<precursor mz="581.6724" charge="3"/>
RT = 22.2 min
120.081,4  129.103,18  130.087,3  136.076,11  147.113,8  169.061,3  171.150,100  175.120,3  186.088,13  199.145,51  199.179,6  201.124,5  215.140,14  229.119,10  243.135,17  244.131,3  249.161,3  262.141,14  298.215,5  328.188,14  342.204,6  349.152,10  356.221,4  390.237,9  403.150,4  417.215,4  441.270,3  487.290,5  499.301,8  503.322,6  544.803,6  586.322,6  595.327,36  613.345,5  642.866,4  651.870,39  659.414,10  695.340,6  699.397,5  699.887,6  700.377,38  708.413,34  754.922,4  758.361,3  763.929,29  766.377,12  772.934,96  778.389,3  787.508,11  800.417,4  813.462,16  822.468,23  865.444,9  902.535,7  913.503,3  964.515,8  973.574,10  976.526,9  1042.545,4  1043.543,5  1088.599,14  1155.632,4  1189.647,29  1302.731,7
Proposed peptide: VVELITDADKGVIKDK
Estimated probability: 0.99
Runners-up: none close
PTMs: none
Precursor error: +7.3 ppm
Share of listed intensity explained: 77%
Bond coverage: 14 of 15
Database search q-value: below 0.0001
Protein: Acetate kinase (ackA, Q726S6)
Residues: 71-86
Protein's organism: Nitratidesulfovibrio vulgaris
Observed mass: 1741.995 Da
Marked peaks: y1+ +K = 147.113 | y2+ +D = 262.141 | y3+ +K = 390.237 | y4+ +I = 503.322 | y6+ +GV = 659.414 | y7+ +K = 787.508 | y8+ +D = 902.535 | y9+ +A = 973.574 | y9++ = 487.290 | y10+ +D = 1088.599 | y10++ = 544.803 | y11+ +T = 1189.647 | y11++ = 595.327 | y12+ +I = 1302.731 | y12++ = 651.870 | y13++ +L = 708.413 | y14++ +E = 772.934 | y15++ +V = 822.468 | b2+ +VV = 199.145 | b3+ +E = 328.188 | b4+ +L = 441.270 | y1-H2O+ = 129.103 | y1-NH3+ = 130.087 | y2-H2O+ = 244.131 | y11-H2O++ = 586.322 | y12-H2O++ = 642.866 | y14-H2O++ = 763.929 | y15-H2O++ = 813.462 | a2+ = 171.150 | int(VE-CO) = 201.124 | int(IT) = 215.140 | int(VE) = 229.119 | int(EL) = 243.135 | int(VEL) = 342.204 | int(ELI) = 356.221 | int(TDAD) = 403.150
Further peaks fit a co-eluting peptide: VVVVAGYGDVGK (2+), giving b3+ = 298.215 | y7+ = 695.340 | y8+ = 766.377 | y9+ = 865.444 | y10+ = 964.515

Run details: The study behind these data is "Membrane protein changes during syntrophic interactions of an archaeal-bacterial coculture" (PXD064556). The study covers Nitratidesulfovibrio vulgaris str. Hildenborough and Methanococcus maripaludis S2. The sample: material: whole cells; medium: CCMA medium, anaerobic, 37 °C; time: stationary phase. The digest was prepared with trypsin. Fragmentation: HCD; instrument: Orbitrap Exploris 480.